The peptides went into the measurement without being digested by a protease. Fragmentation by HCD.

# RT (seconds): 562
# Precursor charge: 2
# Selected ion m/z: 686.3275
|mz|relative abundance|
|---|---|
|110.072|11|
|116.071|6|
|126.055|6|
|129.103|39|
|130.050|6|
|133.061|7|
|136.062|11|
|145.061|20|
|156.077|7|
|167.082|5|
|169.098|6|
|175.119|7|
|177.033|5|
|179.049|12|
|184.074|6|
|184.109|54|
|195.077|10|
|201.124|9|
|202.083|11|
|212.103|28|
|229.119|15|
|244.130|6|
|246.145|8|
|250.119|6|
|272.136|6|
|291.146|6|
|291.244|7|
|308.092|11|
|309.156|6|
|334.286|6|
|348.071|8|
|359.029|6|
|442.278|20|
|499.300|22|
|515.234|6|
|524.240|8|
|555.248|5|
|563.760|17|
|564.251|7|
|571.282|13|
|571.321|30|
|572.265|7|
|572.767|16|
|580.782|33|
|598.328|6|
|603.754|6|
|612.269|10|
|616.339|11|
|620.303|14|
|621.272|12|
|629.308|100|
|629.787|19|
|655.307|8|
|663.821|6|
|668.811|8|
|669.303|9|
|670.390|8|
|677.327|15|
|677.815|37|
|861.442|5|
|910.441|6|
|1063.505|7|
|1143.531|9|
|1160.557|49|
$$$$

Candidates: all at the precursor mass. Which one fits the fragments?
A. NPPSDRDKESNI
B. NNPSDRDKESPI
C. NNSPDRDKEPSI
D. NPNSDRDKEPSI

NPPSDRDKESNI, labeled A.

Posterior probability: 0.99
Fragment annotation:
184.07 SN-H2O internal
184.11 a2
195.08 b2-NH3
202.08 SN internal
212.10 b2
229.12 y2-NH3
244.13 DK internal
246.15 y2
272.14 DR internal
291.15 b3-H2O
309.16 b3
555.25 b10-NH3²⁺
563.76 b10²⁺
572.27 y10-NH3²⁺
580.78 y10²⁺
612.27 b11-NH3²⁺
620.30 y11-H2O²⁺
629.31 y11²⁺
677.33 precursor-H2O²⁺
677.82 precursor-NH3²⁺
861.44 y7
910.44 b8
1063.51 y9
1143.53 y10-NH3
1160.56 y10